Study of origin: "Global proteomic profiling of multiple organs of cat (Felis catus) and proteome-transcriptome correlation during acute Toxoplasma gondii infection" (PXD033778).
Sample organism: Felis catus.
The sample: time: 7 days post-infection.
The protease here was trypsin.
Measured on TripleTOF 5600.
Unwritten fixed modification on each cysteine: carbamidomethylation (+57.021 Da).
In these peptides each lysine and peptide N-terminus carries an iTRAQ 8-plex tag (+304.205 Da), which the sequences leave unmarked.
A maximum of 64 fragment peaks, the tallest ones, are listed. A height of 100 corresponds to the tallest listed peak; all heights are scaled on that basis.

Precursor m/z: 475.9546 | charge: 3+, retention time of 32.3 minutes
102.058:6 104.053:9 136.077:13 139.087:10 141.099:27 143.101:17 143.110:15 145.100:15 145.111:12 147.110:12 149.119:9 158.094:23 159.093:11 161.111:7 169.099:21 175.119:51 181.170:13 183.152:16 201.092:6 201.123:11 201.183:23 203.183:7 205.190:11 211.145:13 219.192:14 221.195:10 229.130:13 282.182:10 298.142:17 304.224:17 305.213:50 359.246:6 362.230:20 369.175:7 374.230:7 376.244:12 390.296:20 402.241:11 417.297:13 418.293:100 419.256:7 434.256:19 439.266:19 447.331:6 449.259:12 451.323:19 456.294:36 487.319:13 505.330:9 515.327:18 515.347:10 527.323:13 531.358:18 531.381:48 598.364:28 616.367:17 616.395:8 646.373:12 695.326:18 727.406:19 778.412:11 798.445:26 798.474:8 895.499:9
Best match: LLPAEAAPLAR
Assignment confidence: fairly confident, 90%
Other candidates: none in contention
Molecular formula: C58[13C]7H112N17[15N]O17
Calculated mass: 1424.8658 Da
Precursor mass error: -16.7 ppm
Cleavages seen: 9 of 10
Protein's organism: Felis catus
Observed mass: 1424.842 Da
Labelled peaks: 158.09 y1-NH3 | 175.12 y1 | 229.13 y2-NH3 | 282.18 LPA internal | 298.14 PAE internal | 305.21 whole tag | 359.25 y3 | 369.18 PAEA internal | 390.30 a1 | 418.29 b1 | 439.27 y4-NH3 | 456.29 y4 | 527.32 y5 | 531.38 b2 | 598.36 y6 | 727.41 y7 | 798.45 y8 | 895.50 y9